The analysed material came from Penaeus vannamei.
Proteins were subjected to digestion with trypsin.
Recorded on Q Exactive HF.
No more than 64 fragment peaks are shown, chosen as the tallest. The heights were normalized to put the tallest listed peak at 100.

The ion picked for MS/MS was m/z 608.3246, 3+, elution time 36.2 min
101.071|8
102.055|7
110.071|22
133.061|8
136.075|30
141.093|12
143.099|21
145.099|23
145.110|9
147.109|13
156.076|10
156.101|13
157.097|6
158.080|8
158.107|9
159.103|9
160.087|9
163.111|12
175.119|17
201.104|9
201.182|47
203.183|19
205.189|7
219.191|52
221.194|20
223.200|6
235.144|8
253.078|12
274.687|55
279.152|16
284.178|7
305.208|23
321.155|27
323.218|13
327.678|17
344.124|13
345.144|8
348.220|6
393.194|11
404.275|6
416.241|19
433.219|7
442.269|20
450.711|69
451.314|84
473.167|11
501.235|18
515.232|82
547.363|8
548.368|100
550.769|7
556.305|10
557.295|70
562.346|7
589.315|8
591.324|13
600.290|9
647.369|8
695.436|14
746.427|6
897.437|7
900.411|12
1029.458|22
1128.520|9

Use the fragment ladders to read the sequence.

The 3+ precursor at m/z 608.3246 corresponds to a neutral mass of 1821.952 Da.

The y-ion series, read from the C-terminus, with a start of 19.018 (water plus a proton):
y1 451.314: +432.296 = K(+304.21)
y2 548.368: +97.054 = P
y3 695.436: +147.068 = F
Spacing between the final y ion and MH+: 1127.52 = residues left unassigned

b series | from N-terminus | start H+ (1.007):
b1 442.269: +441.262 = H with the terminal +304.21
b2 557.295: +115.026 = D
b 900.411: +343.116 = residues left unassigned
b 1029.458: +129.047 = E
b 1128.520: +99.062 = V
Step from the final b ion to the whole peptide (MH+ - H2O): 676.43 = residues left unassigned

Putting the steps together: (+304.21)-HD{343.116}EVFPK(+304.21). This is not a full sequence.

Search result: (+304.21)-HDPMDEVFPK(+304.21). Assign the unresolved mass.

343.116 = PMD (calculated 343.120)
Total: 1821.954 Da calculated, 1821.952 Da from the precursor.

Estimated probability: 0.99
Interpreted peaks: 451.314 -> y1, 548.368 -> y2, 274.687 -> y2++, 695.436 -> y3, 348.220 -> y3++, 442.269 -> b1, 557.295 -> b2, 279.152 -> b2++, 327.678 -> b3++, 393.194 -> b4++, 900.411 -> b5, 450.711 -> b5++, 1029.458 -> b6, 515.232 -> b6++, 1128.520 -> b7, 344.124 -> int DPM, 473.167 -> int PMDE, 102.055 -> Imm-E, 110.071 -> Imm-H, 305.208 -> intact tag